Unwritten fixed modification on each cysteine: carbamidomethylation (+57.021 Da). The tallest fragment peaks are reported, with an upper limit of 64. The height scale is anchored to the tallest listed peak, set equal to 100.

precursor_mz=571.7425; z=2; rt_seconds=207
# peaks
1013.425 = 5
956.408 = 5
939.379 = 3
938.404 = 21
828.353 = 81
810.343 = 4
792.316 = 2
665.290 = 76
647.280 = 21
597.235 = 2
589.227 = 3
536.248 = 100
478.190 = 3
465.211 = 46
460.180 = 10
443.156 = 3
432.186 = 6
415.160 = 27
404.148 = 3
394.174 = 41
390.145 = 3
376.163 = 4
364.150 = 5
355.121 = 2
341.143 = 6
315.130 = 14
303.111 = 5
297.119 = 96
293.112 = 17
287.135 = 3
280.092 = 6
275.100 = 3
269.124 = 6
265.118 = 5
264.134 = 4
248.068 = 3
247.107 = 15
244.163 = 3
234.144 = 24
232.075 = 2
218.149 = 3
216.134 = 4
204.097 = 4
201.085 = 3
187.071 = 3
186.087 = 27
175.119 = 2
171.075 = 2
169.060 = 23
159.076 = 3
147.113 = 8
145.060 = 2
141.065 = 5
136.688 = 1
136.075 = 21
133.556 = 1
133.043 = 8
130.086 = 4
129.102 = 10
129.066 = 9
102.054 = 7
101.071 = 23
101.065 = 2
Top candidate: EGQYEAACSK (firm)
PTMs: only the fixed ones; Chemical formula: C46H71N13O19S; Monoisotopic mass: 1141.4710 Da; Precursor mass error: -0.5 ppm; Observed mass: 1141.470 Da
Peaks accounted for:
y1	147.113
y2	234.144
y3	394.174
y4	465.211
y5	536.248
y6	665.290
y7	828.353
y8	956.408
y9	1013.425
b2	187.071
b3	315.130
b4	478.190
y1-H2O	129.102
y1-NH3	130.086
y2-H2O	216.134
y3-H2O	376.163
y6-H2O	647.280
y7-H2O	810.343
y8-H2O	938.404
y8-NH3	939.379
b2-H2O	169.060
b3-H2O	297.119
b4-H2O	460.180
b5-H2O	589.227
a1	102.054
a2	159.076
a3	287.135
internal-GQ	186.087
internal-EA	201.085
internal-AC	232.075
internal-CS	248.068
internal-YE-CO	265.118
internal-YE-H2O	275.100
internal-YE	293.112
internal-AAC	303.111
internal-YEA	364.150
internal-AACS	390.145
immonium Q	101.071
immonium C(cam)	133.043
immonium Y	136.075

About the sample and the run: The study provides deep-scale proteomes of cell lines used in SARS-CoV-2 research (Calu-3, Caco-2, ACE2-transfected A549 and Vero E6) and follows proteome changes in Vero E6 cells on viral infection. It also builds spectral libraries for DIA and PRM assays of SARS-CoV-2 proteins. Digestion protease: trypsin. Tandem mass spectra were obtained on Orbitrap Fusion Lumos.